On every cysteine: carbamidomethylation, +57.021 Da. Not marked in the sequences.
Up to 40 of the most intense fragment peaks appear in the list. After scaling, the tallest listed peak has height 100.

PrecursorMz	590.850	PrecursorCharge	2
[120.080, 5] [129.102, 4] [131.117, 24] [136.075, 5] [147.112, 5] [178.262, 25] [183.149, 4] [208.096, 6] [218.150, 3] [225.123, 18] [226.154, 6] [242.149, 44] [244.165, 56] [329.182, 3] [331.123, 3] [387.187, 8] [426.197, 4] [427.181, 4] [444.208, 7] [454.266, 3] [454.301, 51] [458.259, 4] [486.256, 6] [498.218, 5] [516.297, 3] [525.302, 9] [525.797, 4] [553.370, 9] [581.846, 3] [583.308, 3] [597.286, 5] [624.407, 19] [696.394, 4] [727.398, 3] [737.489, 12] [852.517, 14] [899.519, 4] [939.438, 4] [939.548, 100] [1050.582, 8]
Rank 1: LQSDIAVPIPK, 0.99
PTMs: none | Monoisotopic mass: 1179.6863 Da | Protein: Quinone oxidoreductase (CRYZ, A0A096N712) | Protein positions: 24-34 | Neutral mass: 1179.685 Da | Residues the ladder does not order: L1-Q2, P8-I9
Peak identities:
- y1-18, 129.102
- y1, 147.112
- b2-17, 225.123
- y2-18, 226.154
- b2, 242.149
- y2, 244.165
- b3, 329.182
- int QSD, 331.123
- int SDIA, 387.187
- b4-18, 426.197
- b4-17, 427.181
- b4, 444.208
- y4, 454.301
- y10-18^2, 525.302
- y10-17^2, 525.797
- y5, 553.370
- precursor-18^2, 581.846
- y6, 624.407
- b7, 727.398
- y7, 737.489
- y8, 852.517
- y9, 939.548
- y10-17, 1050.582

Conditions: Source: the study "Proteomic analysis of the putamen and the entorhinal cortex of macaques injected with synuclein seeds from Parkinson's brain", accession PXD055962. Baboons were injected in the striatum with small or large alpha-synuclein proteopathic seeds purified from Parkinson's disease brains to study prion-like spreading in primates. Proteomics of the putamen (local) and entorhinal cortex (distant) was performed to assess temporal and spatial responses to seed injection. Experimental condition: organism: Papio (baboon). The proteins had been digested by trypsin. Acquisition details: instrument Orbitrap Fusion Lumos, fragmentation HCD.